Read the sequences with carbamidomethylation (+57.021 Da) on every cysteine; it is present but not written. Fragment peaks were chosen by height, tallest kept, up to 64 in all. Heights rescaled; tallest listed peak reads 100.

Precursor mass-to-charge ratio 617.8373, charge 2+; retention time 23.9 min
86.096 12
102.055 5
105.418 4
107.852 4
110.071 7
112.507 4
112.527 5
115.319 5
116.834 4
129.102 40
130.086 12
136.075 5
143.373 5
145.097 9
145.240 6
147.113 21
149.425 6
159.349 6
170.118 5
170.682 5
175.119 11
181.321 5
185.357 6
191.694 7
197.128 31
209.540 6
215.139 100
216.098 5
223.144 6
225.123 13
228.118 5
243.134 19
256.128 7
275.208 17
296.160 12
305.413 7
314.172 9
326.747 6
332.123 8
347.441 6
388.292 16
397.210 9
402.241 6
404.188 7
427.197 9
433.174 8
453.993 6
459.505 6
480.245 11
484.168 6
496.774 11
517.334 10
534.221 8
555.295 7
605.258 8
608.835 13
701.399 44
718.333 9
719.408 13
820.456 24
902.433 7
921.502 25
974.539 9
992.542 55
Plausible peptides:
#1 EIATTW(ox)EIKK, probability 90%
Modified residues: oxidation on W6; Theoretical neutral mass: 1233.6605 Da; Observed mass: 1233.660 Da
Interpreted peaks: 86.096 [imm(L/I)] | 102.055 [a1] | 129.102 [y1-H2O] | 130.086 [y1-NH3] | 147.113 [y1] | 215.139 [a2] | 225.123 [b2-H2O] | 243.134 [b2] | 275.208 [y2] | 296.160 [b3-H2O] | 314.172 [b3] | 332.123 [internal W(ox)E] | 388.292 [y3] | 397.210 [b4-H2O] | 433.174 [internal TW(ox)E] | 496.774 [y8^2+] | 517.334 [y4] | 534.221 [internal TTW(ox)E] | 608.835 [prec-H2O^2+] | 701.399 [y5-H2O] | 718.333 [b6] | 719.408 [y5] | 820.456 [y6] | 921.502 [y7] | 974.539 [y8-H2O] | 992.542 [y8]

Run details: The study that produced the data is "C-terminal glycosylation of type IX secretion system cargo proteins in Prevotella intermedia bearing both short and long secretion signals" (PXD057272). Sample from Prevotella intermedia ATCC 25611 = DSM 20706. Anaerobic culture 24 h; membrane, vesicle and culture fluid fractions; partial TFMS deglycosylation; SDS-PAGE into 12 gel segments, in-gel trypsin digestion; nanoLC-MS/MS on Orbitrap Fusion Lumos with FAIMS (-25/-45 V), HCD and targeted CID. Experimental condition: strain: ATCC 25611; medium: brain-heart infusion and tryptic soy broth with hemin, vitamin K and cysteine; time: 24 h growth. Peptides were produced with trypsin as the protease. These spectra were measured on Orbitrap Fusion Lumos.